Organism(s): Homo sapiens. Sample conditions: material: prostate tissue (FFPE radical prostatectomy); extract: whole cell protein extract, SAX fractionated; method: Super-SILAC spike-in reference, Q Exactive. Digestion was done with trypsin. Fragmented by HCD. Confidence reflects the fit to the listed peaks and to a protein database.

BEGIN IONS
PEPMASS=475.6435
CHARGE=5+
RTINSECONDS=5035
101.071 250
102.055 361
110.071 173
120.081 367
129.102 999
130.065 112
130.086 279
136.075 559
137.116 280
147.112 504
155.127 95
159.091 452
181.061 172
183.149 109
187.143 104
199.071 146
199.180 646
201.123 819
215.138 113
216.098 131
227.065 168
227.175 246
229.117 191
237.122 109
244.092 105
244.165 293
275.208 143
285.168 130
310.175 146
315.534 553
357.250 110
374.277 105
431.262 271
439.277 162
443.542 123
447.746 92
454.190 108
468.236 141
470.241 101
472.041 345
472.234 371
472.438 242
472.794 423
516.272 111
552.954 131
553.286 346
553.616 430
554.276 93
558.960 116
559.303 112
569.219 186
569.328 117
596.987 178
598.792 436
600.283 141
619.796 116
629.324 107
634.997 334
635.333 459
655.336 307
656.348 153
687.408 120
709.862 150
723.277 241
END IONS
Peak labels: 147.112 (y1 +K) | 275.208 (y2 +K) | 374.277 (y3 +V) | 472.794 (y8++) | 315.534 (y8+++) | 709.862 (y12++) | 516.272 (y13+++ +K) | 558.960 (y14+++ +Q) | 634.997 (y16+++ +DL) | 244.092 (b2 +QD) | 129.102 (y1-H2O) | 130.086 (y1-NH3) | 357.250 (y3-NH3) | 227.065 (b2-NH3) | 454.190 (b4-H2O) | 569.219 (b5-H2O) | 101.071 (a1) | 216.098 (a2) | 472.041 (p-H2O^5) | 472.234 (p-NH3^5) | 102.055 (immonium E) | 472.438 (p-NH3^5 13C) | 635.333 (y16+++ 13C)
First choice: QDDIDLQKDDEDTREALVKK (confidence 90%)
Calculated monoisotopic mass: 2373.1660 Da; Explained intensity: 42%; Cleavages seen: 9 of 19; Protein match: Telomeric repeat-binding factor 2-interacting protein 1 (TERF2IP, Q9NYB0); Taxon: Homo sapiens; Measured neutral mass: 2373.181 Da; Residues whose order the peaks leave open: Q1-D2, D3-I4, D5-L6, D9-D12, T13-L17